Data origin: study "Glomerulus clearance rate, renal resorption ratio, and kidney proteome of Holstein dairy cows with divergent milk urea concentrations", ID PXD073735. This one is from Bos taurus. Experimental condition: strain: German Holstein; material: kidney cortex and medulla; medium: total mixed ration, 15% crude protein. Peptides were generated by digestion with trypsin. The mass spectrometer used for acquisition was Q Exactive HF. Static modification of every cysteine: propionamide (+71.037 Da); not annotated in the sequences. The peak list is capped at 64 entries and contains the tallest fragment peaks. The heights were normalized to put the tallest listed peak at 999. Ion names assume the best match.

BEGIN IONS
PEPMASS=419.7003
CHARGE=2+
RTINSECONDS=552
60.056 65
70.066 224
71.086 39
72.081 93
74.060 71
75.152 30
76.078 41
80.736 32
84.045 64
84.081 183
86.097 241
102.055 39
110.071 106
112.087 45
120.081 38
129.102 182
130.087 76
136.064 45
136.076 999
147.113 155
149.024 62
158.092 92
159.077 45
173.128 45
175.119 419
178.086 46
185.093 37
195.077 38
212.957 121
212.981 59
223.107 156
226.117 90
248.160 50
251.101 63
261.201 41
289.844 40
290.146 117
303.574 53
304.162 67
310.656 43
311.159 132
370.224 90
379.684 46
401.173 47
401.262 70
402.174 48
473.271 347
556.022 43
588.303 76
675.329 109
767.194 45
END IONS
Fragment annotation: 147.113 (y(1)), 248.160 (y(2)), 473.271 (y(4)), 588.303 (y(5)), 675.329 (y(6)), 251.101 (b(2)), 129.102 (y(1)-H2O), 130.087 (y(1)-NH3), 223.107 (a(2)), 226.117 (internal PQ), 70.066 (immonium P), 74.060 (immonium T), 84.045 (immonium Q-NH3), 84.081 (immonium K-NH3), 136.076 (immonium Y)
Potential peptides: {"YSDPQTK": "98%"}
PTMs: none
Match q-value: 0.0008
Order not shown by the fragments: P4-Q5